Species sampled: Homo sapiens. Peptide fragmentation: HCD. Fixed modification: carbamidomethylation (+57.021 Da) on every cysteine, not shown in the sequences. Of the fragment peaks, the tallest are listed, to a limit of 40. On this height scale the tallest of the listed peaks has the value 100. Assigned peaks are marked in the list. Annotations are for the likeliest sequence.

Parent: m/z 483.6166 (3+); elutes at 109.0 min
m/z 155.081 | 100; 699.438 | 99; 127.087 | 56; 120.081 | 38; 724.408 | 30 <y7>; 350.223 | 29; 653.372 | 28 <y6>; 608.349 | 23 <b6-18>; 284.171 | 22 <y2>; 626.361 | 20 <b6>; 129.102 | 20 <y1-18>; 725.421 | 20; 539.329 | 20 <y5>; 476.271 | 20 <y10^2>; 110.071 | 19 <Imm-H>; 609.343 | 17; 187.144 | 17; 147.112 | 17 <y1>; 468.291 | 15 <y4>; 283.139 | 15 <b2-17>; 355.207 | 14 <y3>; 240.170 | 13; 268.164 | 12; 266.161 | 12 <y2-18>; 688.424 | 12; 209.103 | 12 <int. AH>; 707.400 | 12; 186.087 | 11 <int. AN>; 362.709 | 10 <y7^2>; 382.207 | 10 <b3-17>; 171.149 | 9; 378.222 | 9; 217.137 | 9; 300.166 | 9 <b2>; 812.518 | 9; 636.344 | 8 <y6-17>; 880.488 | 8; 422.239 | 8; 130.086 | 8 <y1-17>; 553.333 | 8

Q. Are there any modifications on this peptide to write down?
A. Yes, it has carbamylation on the N-terminus.

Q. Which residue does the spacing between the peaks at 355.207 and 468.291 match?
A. The residue mass of leucine or isoleucine (L/I) is 113.084, which matches the gap of 113.084.

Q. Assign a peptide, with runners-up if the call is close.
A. [+43.0058]-QKVVAGVANALAHK
Chance of being right: 0.99

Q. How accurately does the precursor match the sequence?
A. By calculation the m/z is 483.6159, which means an error of +1.4 ppm.

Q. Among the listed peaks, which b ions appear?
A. b2 and b6.